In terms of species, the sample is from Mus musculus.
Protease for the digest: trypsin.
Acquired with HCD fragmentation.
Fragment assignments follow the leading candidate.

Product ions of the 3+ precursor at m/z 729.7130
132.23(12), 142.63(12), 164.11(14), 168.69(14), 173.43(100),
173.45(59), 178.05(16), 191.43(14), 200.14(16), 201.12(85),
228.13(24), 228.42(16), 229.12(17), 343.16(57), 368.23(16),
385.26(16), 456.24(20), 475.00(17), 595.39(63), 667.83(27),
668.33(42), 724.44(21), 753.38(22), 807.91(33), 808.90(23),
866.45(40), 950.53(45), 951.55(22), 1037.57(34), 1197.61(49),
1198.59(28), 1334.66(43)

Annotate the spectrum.
385.26	y3+ +PIR
595.39	y5+ +PI
724.44	y6+ +E
950.53	y8+ +PE
1037.57	y9+ +S
1197.61	y10+ +C[+57.0215]
866.45	y15++
229.12	b2+ +DL
343.16	b3+ +N
456.24	b4+ +L
1334.66	b12+
667.83	b12++
368.23	y3-NH3+
807.91	y14-H2O++
201.12	a2+
200.14	int. LN-CO
228.13	int. LN
668.33	b12++ isotope

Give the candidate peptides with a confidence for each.
DLNLVQAVHC[+57.0215]SPEEPIPIR [near certain, 99%]